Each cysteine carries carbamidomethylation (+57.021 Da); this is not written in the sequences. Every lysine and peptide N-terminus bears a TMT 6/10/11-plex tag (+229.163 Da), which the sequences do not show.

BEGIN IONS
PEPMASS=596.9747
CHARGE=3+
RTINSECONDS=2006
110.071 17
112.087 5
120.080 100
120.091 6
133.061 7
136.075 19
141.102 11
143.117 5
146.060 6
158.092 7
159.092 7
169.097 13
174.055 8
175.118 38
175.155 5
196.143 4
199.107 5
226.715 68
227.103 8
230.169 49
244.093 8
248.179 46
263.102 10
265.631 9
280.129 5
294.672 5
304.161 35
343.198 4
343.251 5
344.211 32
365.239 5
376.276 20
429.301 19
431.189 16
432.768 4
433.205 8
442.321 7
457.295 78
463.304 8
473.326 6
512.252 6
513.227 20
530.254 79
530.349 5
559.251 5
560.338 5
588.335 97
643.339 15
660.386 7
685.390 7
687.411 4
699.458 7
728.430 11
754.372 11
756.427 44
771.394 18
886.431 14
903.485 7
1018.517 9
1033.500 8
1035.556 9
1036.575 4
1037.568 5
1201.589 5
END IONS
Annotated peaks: {"175.118": "y(1) +R", "304.161": "y(2) +E", "433.205": "y(3) +E", "530.254": "y(4) +P", "265.631": "y(4) 2+", "643.339": "y(5) +L", "771.394": "y(6) +Q", "886.431": "y(7) +D", "1033.500": "y(8) +F", "1201.589": "y(10) +PA", "344.211": "b(1) +N", "457.295": "b(2) +I", "588.335": "b(3) +M", "685.390": "b(4) +P", "756.427": "b(5) +A", "903.485": "b(6) +F", "1018.517": "b(7) +D", "158.092": "y(1)-NH3", "512.252": "y(4)-H2O", "513.227": "y(4)-NH3", "754.372": "y(6)-NH3", "429.301": "a(2)", "560.338": "a(3)", "728.430": "a(5)", "141.102": "int(PA-CO)", "169.097": "int(PA)", "199.107": "int(PE-CO)", "227.103": "int(PE)", "244.093": "int(DQ)", "263.102": "int(FD)", "431.189": "int(PAFD)", "559.251": "int(PAFDQ)", "112.087": "imm R-NH3", "120.080": "imm F", "230.169": "cleaved tag"}
Proposed peptides:
#1 NIMPAFDQLPEER: 99%
PTMs: only the fixed ones
Precursor mass error: -3.1 ppm
Matched intensity: 73%
Precursor neutral mass: 1787.902 Da
Order taken from the database: none

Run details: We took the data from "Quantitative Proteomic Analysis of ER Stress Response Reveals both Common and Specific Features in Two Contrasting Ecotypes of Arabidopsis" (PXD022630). Sample from Arabidopsis thaliana. Conditions of this sample: material: whole seedlings. Proteolysis: trypsin. Peptides were fragmented with HCD and the spectra were recorded on Q Exactive.